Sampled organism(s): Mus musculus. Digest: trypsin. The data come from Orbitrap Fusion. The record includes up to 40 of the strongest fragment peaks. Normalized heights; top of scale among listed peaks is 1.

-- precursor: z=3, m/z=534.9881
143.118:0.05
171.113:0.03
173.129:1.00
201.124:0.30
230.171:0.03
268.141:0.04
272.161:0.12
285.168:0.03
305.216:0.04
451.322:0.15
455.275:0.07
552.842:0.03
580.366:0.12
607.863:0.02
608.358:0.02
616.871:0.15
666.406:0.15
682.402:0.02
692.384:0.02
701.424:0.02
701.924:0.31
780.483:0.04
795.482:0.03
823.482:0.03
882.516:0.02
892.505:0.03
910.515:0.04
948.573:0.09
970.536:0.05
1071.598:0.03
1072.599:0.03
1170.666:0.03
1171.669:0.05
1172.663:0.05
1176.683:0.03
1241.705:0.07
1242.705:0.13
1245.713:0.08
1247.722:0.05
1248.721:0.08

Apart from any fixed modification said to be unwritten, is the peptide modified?
Yes. The peptide carries the following: a TMTpro tag on K12.

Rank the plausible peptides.
1) SLAVQRPASLEK[TMTpro] 99%

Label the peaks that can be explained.
ion	m/z
a2	173.129
y10++	701.924
b2	201.124
y1	451.322
y8++	616.871
y9++	666.406
y2	580.366
b3	272.161
y6	948.573
int. AVQR	455.275
int. AV-CO	143.118
y4	780.483
b9	910.515
intact tag	305.216
y7++	552.842
b8	823.482
a8	795.482
b9-H2O	892.505
int. AV	171.113
int. QR	285.168
y8-NH3++	608.358
a9	882.516
y8-H2O++	607.863

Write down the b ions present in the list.
b2, b3, b8 and b9.

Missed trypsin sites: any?
Count: 0.

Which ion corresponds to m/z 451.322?
That peak, m/z 451.322, is y1: the last residue (K), charge 1+.

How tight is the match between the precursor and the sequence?
Calculation gives m/z 534.9881, hence an error of 0.0 ppm.